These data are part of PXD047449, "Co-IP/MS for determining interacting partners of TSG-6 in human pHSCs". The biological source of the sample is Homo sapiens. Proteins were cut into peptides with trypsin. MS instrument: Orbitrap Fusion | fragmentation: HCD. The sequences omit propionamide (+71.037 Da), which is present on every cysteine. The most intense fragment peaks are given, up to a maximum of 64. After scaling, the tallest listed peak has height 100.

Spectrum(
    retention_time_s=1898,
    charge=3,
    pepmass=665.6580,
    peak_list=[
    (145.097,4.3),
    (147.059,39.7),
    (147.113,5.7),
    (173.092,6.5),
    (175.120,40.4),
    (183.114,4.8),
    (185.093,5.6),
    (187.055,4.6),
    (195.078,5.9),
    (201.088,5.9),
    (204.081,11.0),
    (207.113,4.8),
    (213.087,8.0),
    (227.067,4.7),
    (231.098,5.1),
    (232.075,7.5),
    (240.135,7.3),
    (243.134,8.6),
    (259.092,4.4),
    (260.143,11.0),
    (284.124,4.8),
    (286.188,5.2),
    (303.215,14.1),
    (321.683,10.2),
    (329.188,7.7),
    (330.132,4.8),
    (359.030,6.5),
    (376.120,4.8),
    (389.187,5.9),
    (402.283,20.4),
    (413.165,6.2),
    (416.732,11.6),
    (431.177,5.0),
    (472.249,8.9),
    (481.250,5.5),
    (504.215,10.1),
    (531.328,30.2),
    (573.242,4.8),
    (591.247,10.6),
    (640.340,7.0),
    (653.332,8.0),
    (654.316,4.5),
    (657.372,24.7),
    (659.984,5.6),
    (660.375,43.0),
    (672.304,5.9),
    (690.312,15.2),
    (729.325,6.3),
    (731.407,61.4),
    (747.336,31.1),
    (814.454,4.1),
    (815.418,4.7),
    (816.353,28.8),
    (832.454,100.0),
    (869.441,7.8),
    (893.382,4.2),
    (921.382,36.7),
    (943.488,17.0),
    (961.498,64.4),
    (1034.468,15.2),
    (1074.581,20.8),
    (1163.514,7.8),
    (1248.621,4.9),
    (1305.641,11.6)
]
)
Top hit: KMEDSVGCLETAEEVKR
Match confidence: very strong
Chemical formula: C81H139N23O31S2 | Intensity explained: 79% | Protein match: Myosin-9 (MYH9, P35579) | Position in protein: 1372-1388 | Measured neutral mass: 1993.952 Da
Fragment assignments:
- 175.120: y1
- 303.215: y2
- 402.283: y3
- 531.328: y4
- 660.375: y5
- 731.407: y6
- 832.454: y7
- 416.732: y7²⁺
- 961.498: y8
- 481.250: y8²⁺
- 1074.581: y9
- 1248.621: y10
- 1305.641: y11
- 653.332: y11²⁺
- 260.143: b2
- 389.187: b3
- 504.215: b4
- 591.247: b5
- 690.312: b6
- 747.336: b7
- 921.382: b8
- 1034.468: b9
- 1163.514: b10
- 286.188: y2-NH3
- 321.683: y5-H2O²⁺
- 943.488: y8-H2O
- 472.249: y8-H2O²⁺
- 573.242: b5-H2O
- 672.304: b6-H2O
- 729.325: b7-H2O
- 893.382: a8
- 659.984: precursor-NH3³⁺
- 145.097: int TA-CO
- 173.092: int TA
- 201.088: int AE
- 204.081: int GC-CO
- 213.087: int ET-H2O
- 231.098: int ET
- 232.075: int GC
- 243.134: int LE
- 259.092: int EE
- 330.132: int AEE
- 376.120: int MED
- 431.177: int EDSV